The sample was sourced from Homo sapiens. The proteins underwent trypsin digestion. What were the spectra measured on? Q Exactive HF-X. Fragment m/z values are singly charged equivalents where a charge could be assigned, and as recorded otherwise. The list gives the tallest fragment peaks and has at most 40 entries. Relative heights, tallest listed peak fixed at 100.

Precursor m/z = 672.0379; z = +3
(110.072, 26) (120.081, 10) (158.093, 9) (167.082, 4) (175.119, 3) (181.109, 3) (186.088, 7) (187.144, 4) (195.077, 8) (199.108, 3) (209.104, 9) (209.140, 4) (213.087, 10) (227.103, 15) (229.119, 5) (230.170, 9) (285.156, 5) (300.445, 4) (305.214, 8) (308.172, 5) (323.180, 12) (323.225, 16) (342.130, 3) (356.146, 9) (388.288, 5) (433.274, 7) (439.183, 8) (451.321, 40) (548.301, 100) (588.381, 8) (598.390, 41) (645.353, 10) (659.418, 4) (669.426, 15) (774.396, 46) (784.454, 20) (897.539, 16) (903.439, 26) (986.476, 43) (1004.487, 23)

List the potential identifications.
(+304.21)-GADPEETILN(+0.98)AFK(+304.21), confident, 99%

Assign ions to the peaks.
* 120.081 = F immonium
* 199.108 = int(PE-CO)
* 213.087 = int(DP)
* 227.103 = int(PE)
* 229.119 = int(LN(+0.98))
* 305.214 = tag ion
* 342.130 = int(DPE)
* 356.146 = int(PEE)
* 433.274 = b2
* 451.321 = y1
* 548.301 = b3
* 598.390 = y2
* 645.353 = b4
* 669.426 = y3
* 774.396 = b5
* 784.454 = y4
* 897.539 = y5
* 903.439 = b6
* 986.476 = b7-H2O
* 1004.487 = b7